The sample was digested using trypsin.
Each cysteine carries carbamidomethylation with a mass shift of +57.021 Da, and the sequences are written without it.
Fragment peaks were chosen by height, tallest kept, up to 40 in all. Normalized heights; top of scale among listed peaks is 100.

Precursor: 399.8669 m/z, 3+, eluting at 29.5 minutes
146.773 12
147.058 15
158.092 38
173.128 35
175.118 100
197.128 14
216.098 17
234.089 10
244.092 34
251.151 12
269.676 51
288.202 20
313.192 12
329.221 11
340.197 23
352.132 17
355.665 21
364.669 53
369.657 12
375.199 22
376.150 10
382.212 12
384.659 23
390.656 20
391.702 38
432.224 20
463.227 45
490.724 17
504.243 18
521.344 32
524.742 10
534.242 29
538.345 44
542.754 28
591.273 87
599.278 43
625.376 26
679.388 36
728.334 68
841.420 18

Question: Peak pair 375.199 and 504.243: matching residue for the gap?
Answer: The spacing comes out at 129.044. That corresponds to glutamate (E), residue mass 129.043.

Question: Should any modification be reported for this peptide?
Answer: No reportable modification.

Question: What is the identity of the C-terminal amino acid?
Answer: Arginine, R.

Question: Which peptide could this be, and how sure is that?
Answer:
1. INEIHSEAER (almost certain, 99%)

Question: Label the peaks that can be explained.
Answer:
175.118,y1
375.199,y3
504.243,y4
591.273,y5
728.334,y6
364.669,y6^2+
841.420,y7
542.754,y9^2+
158.092,y1-NH3
355.665,y6-H2O^2+
534.242,y9-NH3^2+
216.098,int. NE-CO
244.092,int. NE
251.151,int. IH

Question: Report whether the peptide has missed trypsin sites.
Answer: None were missed.